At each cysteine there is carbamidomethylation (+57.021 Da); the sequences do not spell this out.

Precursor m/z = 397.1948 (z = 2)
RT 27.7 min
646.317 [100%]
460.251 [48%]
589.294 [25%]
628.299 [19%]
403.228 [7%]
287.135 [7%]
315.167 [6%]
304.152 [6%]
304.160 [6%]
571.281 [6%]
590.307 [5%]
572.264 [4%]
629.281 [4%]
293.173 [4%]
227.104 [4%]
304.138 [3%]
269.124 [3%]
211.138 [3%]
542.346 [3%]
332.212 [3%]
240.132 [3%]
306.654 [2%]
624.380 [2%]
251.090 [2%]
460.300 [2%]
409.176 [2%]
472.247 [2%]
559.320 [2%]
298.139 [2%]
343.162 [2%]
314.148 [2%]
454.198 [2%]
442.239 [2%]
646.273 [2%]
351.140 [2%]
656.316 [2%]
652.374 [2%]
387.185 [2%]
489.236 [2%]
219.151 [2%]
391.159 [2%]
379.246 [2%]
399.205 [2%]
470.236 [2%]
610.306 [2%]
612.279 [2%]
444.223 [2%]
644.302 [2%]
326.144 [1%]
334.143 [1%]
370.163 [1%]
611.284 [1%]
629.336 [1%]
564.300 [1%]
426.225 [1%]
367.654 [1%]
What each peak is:
- y3+ +DIR, 403.228
- y4+ +G, 460.251
- y6+ +AD, 646.317
- b3+ +FAD, 334.143
- b4+ +G, 391.159
- y4-H2O+, 442.239
- y6-H2O+, 628.299
- y6-NH3+, 629.281
Match: FADGDIR
Match confidence: uncertain
Runners-up: none
Measured neutral mass: 792.375 Da

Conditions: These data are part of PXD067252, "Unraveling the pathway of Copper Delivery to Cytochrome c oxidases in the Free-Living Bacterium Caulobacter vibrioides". The sample was taken from Caulobacter vibrioides NA1000. Recorded for this sample: strain: NA1000; material: whole cells. Enzymatic digestion was performed using trypsin. Instrument = timsTOF Pro.